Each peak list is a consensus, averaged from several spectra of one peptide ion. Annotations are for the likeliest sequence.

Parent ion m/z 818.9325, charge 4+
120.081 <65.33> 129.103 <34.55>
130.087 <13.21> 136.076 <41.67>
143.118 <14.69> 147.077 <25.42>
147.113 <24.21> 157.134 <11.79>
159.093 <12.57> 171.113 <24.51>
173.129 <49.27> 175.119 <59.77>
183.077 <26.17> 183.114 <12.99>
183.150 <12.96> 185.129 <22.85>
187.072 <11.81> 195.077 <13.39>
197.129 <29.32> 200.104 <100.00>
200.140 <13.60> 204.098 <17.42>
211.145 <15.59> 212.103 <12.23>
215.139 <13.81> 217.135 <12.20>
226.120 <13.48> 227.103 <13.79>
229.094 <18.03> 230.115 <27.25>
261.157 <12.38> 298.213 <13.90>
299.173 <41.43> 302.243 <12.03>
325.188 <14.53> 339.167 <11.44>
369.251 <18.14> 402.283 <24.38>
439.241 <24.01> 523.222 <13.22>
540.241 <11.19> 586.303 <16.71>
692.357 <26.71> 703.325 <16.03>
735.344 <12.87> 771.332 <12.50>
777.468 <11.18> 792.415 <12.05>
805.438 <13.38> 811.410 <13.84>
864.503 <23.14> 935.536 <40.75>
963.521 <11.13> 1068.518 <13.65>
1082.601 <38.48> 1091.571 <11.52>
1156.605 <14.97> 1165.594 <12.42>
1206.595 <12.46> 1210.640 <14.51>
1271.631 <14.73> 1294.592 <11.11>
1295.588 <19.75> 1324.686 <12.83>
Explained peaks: 175.119: y1, 183.077: b2-NH3, 200.104: b2, 299.173: b3, 692.357: y6, 805.438: y7, 963.521: y9, 1091.571: y10, 1206.595: y11
ID: AQVINTNSLSLITQNNINKN[Deamidated]QSALSTSIER
Confidence: 0.65
Alternative assignments: AQVINTN[Deamidated]SLSLITQNNINKNQSALSTSIER [0.05]; AQVIN[Deamidated]TNSLSLITQNNINKNQSALSTSIER [0.05]; anything else [0.25]

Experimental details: Organism of origin: Escherichia coli. Ion dissociation was performed by HCD.